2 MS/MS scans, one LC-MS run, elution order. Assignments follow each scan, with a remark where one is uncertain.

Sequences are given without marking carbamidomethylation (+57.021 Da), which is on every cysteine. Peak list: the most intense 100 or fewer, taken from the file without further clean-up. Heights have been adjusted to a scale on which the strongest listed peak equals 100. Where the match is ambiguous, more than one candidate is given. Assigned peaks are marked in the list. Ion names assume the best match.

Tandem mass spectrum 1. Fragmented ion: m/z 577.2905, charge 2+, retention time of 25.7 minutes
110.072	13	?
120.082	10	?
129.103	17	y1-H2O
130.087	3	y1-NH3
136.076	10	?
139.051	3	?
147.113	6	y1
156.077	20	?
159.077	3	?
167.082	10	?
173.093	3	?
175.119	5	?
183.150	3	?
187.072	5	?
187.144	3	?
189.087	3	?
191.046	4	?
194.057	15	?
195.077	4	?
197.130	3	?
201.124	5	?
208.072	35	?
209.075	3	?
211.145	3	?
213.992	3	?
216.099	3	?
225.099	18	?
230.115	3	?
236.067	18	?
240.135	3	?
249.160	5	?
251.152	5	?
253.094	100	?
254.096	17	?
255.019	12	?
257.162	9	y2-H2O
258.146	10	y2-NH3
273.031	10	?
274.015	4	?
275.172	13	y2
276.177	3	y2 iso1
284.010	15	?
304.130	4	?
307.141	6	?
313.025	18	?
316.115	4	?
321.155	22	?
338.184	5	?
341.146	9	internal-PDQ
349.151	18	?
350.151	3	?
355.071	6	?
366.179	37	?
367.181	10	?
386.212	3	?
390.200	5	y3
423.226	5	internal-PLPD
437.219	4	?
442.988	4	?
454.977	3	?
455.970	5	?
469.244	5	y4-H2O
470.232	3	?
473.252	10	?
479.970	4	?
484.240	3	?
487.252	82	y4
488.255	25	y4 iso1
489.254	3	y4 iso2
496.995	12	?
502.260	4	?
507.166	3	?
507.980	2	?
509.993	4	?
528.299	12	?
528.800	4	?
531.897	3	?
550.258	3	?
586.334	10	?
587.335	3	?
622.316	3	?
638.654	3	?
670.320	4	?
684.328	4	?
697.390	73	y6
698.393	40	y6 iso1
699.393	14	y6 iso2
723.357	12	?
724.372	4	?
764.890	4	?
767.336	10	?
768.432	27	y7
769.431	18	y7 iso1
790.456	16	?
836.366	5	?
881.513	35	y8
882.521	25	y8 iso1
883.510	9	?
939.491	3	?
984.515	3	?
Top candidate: (carb)-NN(deam)LAPLPDQK (confidence 60%); (carb)-N(deam)NLAPLPDQK (confidence 30%)

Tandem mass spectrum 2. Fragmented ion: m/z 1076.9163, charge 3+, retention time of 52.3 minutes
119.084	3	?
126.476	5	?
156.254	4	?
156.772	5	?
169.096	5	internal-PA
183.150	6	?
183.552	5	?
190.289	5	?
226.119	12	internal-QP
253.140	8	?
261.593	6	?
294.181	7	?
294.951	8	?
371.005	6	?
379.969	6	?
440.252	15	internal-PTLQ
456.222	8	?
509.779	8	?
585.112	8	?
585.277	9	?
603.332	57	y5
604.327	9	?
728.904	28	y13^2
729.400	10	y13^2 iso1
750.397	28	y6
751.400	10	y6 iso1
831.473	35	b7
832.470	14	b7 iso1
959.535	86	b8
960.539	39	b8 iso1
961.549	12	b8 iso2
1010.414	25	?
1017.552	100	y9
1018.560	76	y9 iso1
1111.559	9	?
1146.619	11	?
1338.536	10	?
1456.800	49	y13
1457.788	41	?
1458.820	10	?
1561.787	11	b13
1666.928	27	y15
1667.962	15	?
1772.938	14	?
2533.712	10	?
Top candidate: HEPLQLIQPQFETPLPTLQPAVFPPSFR picked at isotope +1 (confidence 90%)

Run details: Sample: Homo sapiens. For digestion, trypsin was used. Fragmented using HCD.